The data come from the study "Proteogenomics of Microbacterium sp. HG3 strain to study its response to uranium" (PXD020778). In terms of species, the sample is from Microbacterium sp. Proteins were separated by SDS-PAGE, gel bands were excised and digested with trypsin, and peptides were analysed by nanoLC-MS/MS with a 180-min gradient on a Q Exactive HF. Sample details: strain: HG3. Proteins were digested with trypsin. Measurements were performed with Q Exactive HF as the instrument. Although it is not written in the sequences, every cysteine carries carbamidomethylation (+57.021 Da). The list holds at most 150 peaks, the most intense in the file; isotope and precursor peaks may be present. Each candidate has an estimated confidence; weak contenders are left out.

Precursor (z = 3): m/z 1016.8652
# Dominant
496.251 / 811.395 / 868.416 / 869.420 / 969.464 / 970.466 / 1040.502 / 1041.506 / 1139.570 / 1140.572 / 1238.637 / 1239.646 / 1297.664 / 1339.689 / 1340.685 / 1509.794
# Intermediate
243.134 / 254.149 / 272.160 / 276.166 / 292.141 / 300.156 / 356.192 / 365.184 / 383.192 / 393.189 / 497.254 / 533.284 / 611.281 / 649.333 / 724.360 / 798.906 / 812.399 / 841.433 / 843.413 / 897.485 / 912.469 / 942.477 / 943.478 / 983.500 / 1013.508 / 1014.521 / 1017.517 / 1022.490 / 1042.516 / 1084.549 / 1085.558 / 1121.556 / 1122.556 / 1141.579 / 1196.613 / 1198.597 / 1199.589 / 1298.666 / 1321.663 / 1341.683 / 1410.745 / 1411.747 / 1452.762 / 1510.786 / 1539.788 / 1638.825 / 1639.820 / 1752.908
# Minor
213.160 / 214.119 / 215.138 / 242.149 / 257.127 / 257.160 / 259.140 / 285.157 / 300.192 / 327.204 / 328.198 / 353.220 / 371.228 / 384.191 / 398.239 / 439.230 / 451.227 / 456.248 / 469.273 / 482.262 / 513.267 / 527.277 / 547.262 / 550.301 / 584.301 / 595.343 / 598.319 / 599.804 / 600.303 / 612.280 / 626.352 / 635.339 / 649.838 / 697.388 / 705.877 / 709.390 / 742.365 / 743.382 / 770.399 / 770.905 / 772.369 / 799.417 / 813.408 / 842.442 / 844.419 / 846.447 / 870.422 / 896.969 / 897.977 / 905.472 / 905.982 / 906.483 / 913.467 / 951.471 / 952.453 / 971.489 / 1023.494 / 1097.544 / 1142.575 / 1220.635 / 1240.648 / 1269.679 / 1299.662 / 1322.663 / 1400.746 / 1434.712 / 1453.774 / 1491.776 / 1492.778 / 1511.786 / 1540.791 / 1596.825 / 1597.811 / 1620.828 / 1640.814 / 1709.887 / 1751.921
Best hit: TPGHPGPGAAVAAGGVLEGLTVVATGSLDGYTR (99%)
Monoisotopic mass: 3047.5676 Da
Precursor mass error: +2.0 ppm
Share of listed intensity explained: 87%
Backbone bonds with an ion: 24 of 32
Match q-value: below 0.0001
Precursor neutral mass: 3047.574 Da
Order not shown by the fragments: T1-H4, P5-G6, P7-A9, T32-R33
Assigned peaks: 276.166 is y2; 439.230 is y3; 496.251 is y4; 611.281 is y5; 724.360 is y6; 811.395 is y7; 868.416 is y8; 969.464 is y9; 1040.502 is y10; 1139.570 is y11; 1238.637 is y12; 1339.689 is y13; 1452.762 is y14; 1509.794 is y15; 1638.825 is y16; 1751.921 is y17; 393.189 is b4; 547.262 is b6; 772.369 is b9; 843.413 is b10; 942.477 is b11; 1013.508 is b12; 1084.549 is b13; 1198.597 is b15; 599.804 is b15^2; 1297.664 is b16; 649.333 is b16^2; 1410.745 is b17; 705.877 is b17^2; 1539.788 is b18; 770.399 is b18^2; 1596.825 is b19; 798.906 is b19^2; 1709.887 is b20; 259.140 is y2-NH3; 1022.490 is y10-H2O; 1121.556 is y11-H2O; 1220.635 is y12-H2O; 1321.663 is y13-H2O; 1491.776 is y15-H2O; 1620.828 is y16-H2O; 846.447 is b20-H2O^2; 896.969 is b21-H2O^2; 213.160 is internal VL; 214.119 is internal GGV; 215.138 is internal LT; 242.149 is internal AAV; 243.134 is internal LE; 254.149 is internal GLT-H2O; 272.160 is internal GLT; 285.157 is internal AGGV; 292.141 is internal PGH; 300.156 is internal LEG; 300.192 is internal TVV; 327.204 is internal GGVL; 371.228 is internal GLTV; 451.227 is internal PGPGAA; 497.254 is y4 iso1; 600.303 is b15^2 iso1; 612.280 is y5 iso1; 649.838 is b16^2 iso1; 770.905 is b18^2 iso1; 812.399 is y7 iso1; 813.408 is y7 iso2; 844.419 is b10 iso1; 869.420 is y8 iso1; 870.422 is y8 iso2; 943.478 is b11 iso1; 970.466 is y9 iso1; 1023.494 is y10-H2O iso1; 1041.506 is y10 iso1; 1042.516 is y10 iso2; 1085.558 is b13 iso1; 1122.556 is y11-H2O iso1; 1140.572 is y11 iso1; 1141.579 is y11 iso2; 1142.575 is y11 iso3; 1239.646 is y12 iso1; 1240.648 is y12 iso2; 1298.666 is b16 iso1; 1299.662 is b16 iso2; 1322.663 is y13-H2O iso1; 1340.685 is y13 iso1; 1341.683 is y13 iso2; 1411.747 is b17 iso1; 1453.774 is y14 iso1; 1492.778 is y15-H2O iso1; 1510.786 is y15 iso1; 1511.786 is y15 iso2; 1540.791 is b18 iso1; 1639.820 is y16 iso1; 1640.814 is y16 iso2